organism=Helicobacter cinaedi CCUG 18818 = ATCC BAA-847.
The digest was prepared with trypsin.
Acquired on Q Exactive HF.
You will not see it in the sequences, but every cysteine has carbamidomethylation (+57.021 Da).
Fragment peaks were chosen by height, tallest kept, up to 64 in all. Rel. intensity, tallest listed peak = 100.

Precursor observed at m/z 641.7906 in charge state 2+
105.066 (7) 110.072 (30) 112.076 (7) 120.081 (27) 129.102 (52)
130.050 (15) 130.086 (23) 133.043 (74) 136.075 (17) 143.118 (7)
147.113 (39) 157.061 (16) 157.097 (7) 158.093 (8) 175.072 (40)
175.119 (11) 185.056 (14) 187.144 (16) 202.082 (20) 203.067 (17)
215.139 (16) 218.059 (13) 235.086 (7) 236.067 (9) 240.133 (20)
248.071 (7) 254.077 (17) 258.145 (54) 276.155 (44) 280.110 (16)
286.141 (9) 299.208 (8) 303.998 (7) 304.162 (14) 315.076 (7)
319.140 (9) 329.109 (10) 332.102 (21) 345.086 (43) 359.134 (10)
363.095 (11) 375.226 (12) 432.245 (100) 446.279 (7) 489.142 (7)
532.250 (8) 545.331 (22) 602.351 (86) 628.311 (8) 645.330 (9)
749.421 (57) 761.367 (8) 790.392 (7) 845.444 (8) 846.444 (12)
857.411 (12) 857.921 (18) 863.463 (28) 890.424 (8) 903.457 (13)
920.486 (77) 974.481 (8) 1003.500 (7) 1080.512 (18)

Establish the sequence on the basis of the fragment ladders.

A neutral mass of 1281.567 Da follows from the precursor at m/z 641.7906 with charge 2+.

y ions in order from the C-terminus, measured from water plus a proton (19.018):
y1 147.113: +128.095 = K
y2 276.155: +129.042 = E
y3 375.226: +99.071 = V
y4 432.245: +57.019 = G
y5 545.331: +113.086 = L/I
y6 602.351: +57.020 = G
y7 749.421: +147.070 = F
y8 863.463: +114.042 = N
y9 920.486: +57.023 = G
y10 1080.512: +160.026 = C(+57.02)
What is left from the last y ion to MH+: 202.06 = a gap that could be A + M, or D + S

Here is the b series, read from the N-terminus and starting from a proton (1.007):
b2 203.067: +202.060 = a gap that could be A + M, or D + S
b3 363.095: +160.028 = C(+57.02)

Reading, N- to C-terminus: {202.060}CGNFGLGVEK (unresolved stretches are given as masses). Read L as L or I.

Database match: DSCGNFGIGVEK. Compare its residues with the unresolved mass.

DS weighs 202.059, for the gap of 202.060.
Its calculated mass is 1281.566 Da, and the precursor gives 1281.567.

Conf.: 0.99
Peak annotations:
y1	147.113
y2	276.155
y3	375.226
y4	432.245
y5	545.331
y6	602.351
y7	749.421
y8	863.463
y9	920.486
y10	1080.512
b2	203.067
b3	363.095
y1-18	129.102
y1-17	130.086
y2-18	258.145
y8-18	845.444
y8-17	846.444
y9-17	903.457
y10-17(2+)	532.250
b2-18	185.056
b3-18	345.086
a2	175.072
internal GV	157.097
internal CG	218.059
internal SC	248.071
internal GVE	286.141
internal GNF	319.140
internal CGN	332.102
immonium F	120.081
immonium C(cam)	133.043